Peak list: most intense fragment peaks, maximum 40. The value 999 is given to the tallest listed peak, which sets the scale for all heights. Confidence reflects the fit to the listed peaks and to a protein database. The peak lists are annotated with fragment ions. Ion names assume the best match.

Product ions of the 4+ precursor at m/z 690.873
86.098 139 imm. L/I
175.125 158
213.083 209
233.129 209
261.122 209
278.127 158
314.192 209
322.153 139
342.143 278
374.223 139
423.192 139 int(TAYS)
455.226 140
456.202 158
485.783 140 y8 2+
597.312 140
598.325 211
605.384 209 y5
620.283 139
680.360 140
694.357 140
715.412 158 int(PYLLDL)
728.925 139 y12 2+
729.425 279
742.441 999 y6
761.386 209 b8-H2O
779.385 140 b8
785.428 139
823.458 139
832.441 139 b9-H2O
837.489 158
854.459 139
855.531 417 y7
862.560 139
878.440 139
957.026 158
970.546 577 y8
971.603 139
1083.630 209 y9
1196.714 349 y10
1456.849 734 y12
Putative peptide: SGTAYSLVAPDEIPYLLDLHLFLGR (fairly confident)
Mods: none; Matched intensity: 53%; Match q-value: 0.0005; Protein: ATP-dependent RNA helicase DDX54 (DDX54, Q8TDD1); Taxon: Homo sapiens; Measured neutral mass: 2759.463 Da; Stretches of unproven order: S1-V8, A9-I13, P14-Y15, L21-R25

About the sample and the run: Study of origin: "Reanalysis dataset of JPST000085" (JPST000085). Sample origin: Homo sapiens. Recorded for this sample: strain: 585A1 induced pluripotent stem cell line; material: cells. The digest was prepared with trypsin. The mass spectrometer used for acquisition was TripleTOF 5600.